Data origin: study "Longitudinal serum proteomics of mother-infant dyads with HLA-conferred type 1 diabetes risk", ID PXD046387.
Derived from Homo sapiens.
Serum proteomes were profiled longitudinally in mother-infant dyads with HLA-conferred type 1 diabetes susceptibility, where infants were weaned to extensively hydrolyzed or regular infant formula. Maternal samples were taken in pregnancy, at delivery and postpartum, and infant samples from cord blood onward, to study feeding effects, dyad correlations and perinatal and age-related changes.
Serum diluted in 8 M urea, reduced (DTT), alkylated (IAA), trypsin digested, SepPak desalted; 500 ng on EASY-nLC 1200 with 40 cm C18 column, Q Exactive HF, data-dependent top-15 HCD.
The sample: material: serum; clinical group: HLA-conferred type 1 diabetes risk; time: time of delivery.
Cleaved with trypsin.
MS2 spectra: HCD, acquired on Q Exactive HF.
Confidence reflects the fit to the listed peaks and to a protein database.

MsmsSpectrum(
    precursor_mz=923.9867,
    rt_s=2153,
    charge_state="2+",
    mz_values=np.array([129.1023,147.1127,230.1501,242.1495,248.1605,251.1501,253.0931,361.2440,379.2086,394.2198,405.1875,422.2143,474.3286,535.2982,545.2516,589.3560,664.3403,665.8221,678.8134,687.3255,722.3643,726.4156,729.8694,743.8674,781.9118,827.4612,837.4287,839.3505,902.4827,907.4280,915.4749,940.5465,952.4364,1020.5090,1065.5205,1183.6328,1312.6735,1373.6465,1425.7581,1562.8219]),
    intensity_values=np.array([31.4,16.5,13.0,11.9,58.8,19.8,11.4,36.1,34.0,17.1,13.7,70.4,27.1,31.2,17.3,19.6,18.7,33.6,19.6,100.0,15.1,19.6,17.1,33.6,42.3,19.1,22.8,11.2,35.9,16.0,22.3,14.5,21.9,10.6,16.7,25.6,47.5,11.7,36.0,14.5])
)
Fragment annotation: 147.11: y1 +K; 248.16: y2 +T; 361.24: y3 +I; 474.33: y4 +I; 589.36: y5 +D; 726.42: y6 +H; 827.46: y7 +T; 940.55: y8 +L; 1183.63: y10 +NE; 1312.67: y11 +E; 1425.76: y12 +L; 1562.82: y13 +H; 781.91: y13^2+; 422.21: b3 +[+43.0058]-LQH; 535.30: b4 +L; 664.34: b5 +E; 907.43: b7 +NE; 1020.51: b8 +L; 1373.65: b11 +THD; 687.33: b11^2+; 743.87: b12^2+ +I; 230.15: y2-H2O; 837.43: y14-NH3^2+; 405.19: b3-NH3; 678.81: b11-NH3^2+; 129.10: a1; 394.22: a3; 915.47: precursor-NH3^2+; 251.15: int HL; 253.09: int HD; 379.21: int QHL
Proposed sequence: [+43.0058]-LQHLENELTHDIITK
ID confidence: favoured
Not ruled out: none